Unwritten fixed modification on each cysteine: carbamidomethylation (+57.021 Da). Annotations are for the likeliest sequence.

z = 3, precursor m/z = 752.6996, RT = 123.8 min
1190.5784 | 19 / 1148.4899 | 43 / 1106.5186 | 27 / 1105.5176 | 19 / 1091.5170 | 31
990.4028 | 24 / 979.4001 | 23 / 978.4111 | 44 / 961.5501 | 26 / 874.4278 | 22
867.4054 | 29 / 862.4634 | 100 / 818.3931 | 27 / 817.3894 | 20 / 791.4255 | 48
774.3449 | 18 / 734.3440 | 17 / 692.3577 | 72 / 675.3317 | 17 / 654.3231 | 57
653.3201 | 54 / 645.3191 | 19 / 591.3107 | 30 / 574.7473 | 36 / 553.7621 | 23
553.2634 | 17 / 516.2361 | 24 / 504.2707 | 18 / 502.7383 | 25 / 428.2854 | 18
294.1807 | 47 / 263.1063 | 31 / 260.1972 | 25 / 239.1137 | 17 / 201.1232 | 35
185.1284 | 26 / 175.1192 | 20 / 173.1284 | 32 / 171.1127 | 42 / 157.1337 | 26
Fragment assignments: y6 at 591.3107, y7 +T at 692.3577, y8 +V at 791.4255, y9 +A at 862.4634, b2 +AV at 171.1127, b11 at 1148.4899, b11++ at 574.7473, y2-NH3 at 201.1232, y7-NH3 at 675.3317
Putative peptide: AVATGKM(ox)DENDFVAVTSTNAAK 0.90
Modified residues: oxidation on M7; Calculated monoisotopic mass: 2255.0740 Da; Precursor mass error: +1.3 ppm; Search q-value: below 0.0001; From protein: Dihydropyrimidinase-related protein 4 isoform X1 (dpysl4, A0A8M9Q8F2); Observed mass: 2255.077 Da; Order taken from the database: A1-V2, A3-D11, F12-V13, S17-K22

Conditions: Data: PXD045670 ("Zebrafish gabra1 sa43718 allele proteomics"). Biological source: Danio rerio. The sample: material: whole brain homogenate. The sample was digested using trypsin. Instrument: Q Exactive.